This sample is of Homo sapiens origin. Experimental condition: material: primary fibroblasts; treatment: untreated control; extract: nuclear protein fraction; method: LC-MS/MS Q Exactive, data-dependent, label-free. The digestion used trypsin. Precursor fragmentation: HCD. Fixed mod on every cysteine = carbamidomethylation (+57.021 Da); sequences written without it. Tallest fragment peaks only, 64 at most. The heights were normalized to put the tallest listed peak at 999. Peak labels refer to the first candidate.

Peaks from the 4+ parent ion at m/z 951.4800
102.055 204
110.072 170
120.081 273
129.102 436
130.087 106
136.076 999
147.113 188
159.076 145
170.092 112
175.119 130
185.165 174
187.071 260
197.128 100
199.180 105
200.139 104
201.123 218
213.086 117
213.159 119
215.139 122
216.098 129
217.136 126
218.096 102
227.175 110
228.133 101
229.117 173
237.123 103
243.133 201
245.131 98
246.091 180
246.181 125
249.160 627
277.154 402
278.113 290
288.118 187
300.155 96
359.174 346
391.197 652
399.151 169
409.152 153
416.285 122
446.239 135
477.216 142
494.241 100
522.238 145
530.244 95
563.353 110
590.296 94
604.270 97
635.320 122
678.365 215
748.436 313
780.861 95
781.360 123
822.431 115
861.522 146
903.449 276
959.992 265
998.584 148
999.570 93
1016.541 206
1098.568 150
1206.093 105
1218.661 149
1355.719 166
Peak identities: {"y1 +K": 147.11, "y2 +V": 246.18, "y4 +GL": 416.29, "y5 +F": 563.35, "y7 +GQ": 748.44, "y8 +I": 861.52, "y9 +H": 998.58, "y11 +GY": 1218.66, "y12 +H": 1355.72, "y12++": 678.37, "y16++": 903.45, "y17++ +I": 959.99, "y18++ +I": 1016.54, "b2 +LY": 277.15, "b3 +N": 391.20, "b4 +M": 522.24, "b5 +L": 635.32, "y1-H2O": 129.10, "y1-NH3": 130.09, "a2": 249.16, "a4": 494.24, "int TG": 159.08, "int LV-CO": 185.17, "int GE": 187.07, "int II-CO": 199.18, "int VE-CO": 201.12, "int LV": 213.16, "int EL-CO": 215.14, "int NT": 216.10, "int ML-CO": 217.14, "int NM-CO": 218.10, "int II": 227.18, "int VE": 229.12, "int EL": 243.13, "int ML": 245.13, "int NM": 246.09, "int YN": 278.11, "int ETG": 288.12, "int GEL": 300.16, "int NML": 359.17, "int YNM": 409.15, "int IGQF": 446.24, "imm. E": 102.06, "imm. H": 110.07, "imm. F": 120.08, "imm. Y": 136.08}
Proposed peptides:
1. LYNMLVETGELENTYIIYTADHGYHIGQFGLVK isolated at M+1: high, 85%
2. LYNMLVETGELEN(deam)TYIIYTADHGYHIGQFGLVK: very low, 5%
The 1 Da shift has two readings: isotope or deamidation.
Elemental formula: C175H261N41O52S | Explained intensity: 83% | Species: Homo sapiens | Measured neutral mass: 3801.891 Da (M+1 peak)